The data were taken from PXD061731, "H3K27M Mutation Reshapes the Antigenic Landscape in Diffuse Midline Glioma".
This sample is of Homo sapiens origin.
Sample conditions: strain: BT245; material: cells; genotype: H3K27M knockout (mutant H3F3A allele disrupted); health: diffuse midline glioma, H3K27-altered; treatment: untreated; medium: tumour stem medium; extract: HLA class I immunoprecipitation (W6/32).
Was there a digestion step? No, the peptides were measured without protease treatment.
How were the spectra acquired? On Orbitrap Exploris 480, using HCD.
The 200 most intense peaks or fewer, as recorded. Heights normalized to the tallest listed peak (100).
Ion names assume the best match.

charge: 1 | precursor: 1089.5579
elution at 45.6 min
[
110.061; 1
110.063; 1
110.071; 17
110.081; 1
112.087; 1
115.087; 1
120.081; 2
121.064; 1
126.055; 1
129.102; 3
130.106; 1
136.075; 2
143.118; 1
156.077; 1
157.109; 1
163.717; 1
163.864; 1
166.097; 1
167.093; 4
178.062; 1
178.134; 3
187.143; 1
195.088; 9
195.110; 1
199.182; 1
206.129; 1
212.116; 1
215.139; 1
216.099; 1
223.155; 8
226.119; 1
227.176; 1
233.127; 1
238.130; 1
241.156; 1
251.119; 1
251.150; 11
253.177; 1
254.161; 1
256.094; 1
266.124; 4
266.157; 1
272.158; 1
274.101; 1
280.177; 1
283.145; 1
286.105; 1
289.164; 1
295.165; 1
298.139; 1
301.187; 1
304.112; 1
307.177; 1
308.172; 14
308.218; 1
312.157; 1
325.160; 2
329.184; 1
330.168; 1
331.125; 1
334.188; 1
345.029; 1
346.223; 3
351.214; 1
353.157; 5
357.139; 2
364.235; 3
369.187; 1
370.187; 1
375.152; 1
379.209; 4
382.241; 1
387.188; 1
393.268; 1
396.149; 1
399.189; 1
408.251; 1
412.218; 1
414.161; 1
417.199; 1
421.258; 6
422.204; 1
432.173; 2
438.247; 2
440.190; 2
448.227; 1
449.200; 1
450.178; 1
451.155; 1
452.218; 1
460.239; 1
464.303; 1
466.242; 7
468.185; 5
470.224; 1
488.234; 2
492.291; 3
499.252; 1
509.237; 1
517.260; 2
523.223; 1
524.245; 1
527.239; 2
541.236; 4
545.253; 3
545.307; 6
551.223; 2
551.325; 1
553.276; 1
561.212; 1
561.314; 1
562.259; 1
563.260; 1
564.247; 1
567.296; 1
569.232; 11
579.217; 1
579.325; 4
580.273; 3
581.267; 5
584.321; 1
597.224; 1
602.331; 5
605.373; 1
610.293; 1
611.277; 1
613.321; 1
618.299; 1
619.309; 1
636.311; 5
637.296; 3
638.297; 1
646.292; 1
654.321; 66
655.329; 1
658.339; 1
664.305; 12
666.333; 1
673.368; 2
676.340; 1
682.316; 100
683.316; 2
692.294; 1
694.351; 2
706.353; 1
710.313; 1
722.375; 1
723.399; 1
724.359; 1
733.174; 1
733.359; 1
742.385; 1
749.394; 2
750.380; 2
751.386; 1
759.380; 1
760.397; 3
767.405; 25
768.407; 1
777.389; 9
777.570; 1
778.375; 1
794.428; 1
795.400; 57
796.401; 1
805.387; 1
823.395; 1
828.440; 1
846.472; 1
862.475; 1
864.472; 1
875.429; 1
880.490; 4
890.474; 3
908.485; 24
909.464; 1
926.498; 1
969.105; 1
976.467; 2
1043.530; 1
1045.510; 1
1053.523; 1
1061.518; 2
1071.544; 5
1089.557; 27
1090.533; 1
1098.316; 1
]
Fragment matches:
| m/z | ion |
|---|---|
| 295.165 | y(2) |
| 408.251 | y(3) |
| 545.307 | y(4) |
| 602.331 | y(5) |
| 673.368 | y(6) |
| 760.397 | y(7) |
| 875.429 | y(8) |
| 976.467 | y(9) |
| 215.139 | b(2) |
| 330.168 | b(3) |
| 417.199 | b(4) |
| 488.234 | b(5) |
| 545.253 | b(6) |
| 682.316 | b(7) |
| 795.400 | b(8) |
| 908.485 | b(9) |
| 742.385 | y(7)-H2O |
| 470.224 | b(5)-H2O |
| 527.239 | b(6)-H2O |
| 664.305 | b(7)-H2O |
| 777.389 | b(8)-H2O |
| 890.474 | b(9)-H2O |
| 187.143 | a(2) |
| 460.239 | a(5) |
| 517.260 | a(6) |
| 654.321 | a(7) |
| 767.405 | a(8) |
| 880.490 | a(9) |
| 1071.544 | precursor-H2O |
| 1089.557 | precursor |
| 167.093 | int GH-CO |
| 195.088 | int GH |
| 199.182 | int IL-CO |
| 216.099 | int SAG |
| 223.155 | int HI-CO |
| 227.176 | int IL |
| 251.150 | int HI |
| 266.124 | int AGH |
| 286.105 | int TDS-H2O |
| 304.112 | int TDS |
| 308.172 | int GHI |
| 331.125 | int DSAG |
| 353.157 | int SAGH |
| 364.235 | int HIL |
| 375.152 | int TDSA |
| 379.209 | int AGHI |
| 421.258 | int GHIL |
| 110.071 | imm(H) |
| 136.075 | imm(Y) |
| 655.329 | a(7) 13C |
| 683.316 | b(7) 13C |
| 768.407 | a(8) 13C |
| 796.401 | b(8) 13C |
Potential peptides:
* ITDSAGHILY [99%]
Modifications: none; Chemical formula: C49H76N12O16; Share of listed intensity explained: 77%; Species: Homo sapiens; Order taken from the database: none